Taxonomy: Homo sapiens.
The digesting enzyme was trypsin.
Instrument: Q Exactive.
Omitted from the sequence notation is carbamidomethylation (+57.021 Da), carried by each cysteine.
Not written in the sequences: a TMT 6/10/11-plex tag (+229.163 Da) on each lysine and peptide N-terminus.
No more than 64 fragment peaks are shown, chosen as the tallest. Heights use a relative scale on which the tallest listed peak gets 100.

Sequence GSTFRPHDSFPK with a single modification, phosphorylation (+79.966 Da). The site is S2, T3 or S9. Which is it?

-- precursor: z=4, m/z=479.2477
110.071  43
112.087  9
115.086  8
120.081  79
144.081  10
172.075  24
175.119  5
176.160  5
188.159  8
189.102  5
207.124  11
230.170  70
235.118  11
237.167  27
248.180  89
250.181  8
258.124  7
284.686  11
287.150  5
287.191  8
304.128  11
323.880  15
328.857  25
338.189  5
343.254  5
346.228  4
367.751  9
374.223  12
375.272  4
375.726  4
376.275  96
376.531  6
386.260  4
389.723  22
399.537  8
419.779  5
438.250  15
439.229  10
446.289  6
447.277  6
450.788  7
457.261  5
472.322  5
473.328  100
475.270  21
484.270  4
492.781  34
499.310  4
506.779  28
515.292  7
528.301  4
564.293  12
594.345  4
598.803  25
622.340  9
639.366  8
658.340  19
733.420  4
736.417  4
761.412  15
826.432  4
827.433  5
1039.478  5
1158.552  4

Judged by b5^2 at 389.723, b3 at 475.270 and b7^2 at 506.779, the fit is to S9 and not to T3. The ions b5^2 at 389.723, b3 at 475.270 and b7^2 at 506.779 fit S9 and not S2. The site is S9, and the peptide is written GSTFRPHDS(+79.97)FPK.

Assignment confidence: almost certain, 99%
Labelled peaks: 473.328 y2, 376.275 y1, 120.081 immonium F, 230.170 intact tag, 110.071 immonium H, 506.779 b7^2, 237.167 y2^2, 598.803 b9-H3PO4^2, 389.723 b5^2, 475.270 b3, 761.412 b5-NH3, 438.250 b6^2, 564.293 b8^2, 374.223 b2, 207.124 internal-PH-CO, 235.118 internal-PH, 112.087 immonium R-NH3, 622.340 b4, 287.191 b1, 447.277 a3, 376.531 b8^3, 338.189 b7^3, 1039.478 y6, 457.261 b3-H2O, 594.345 a4, 346.228 a2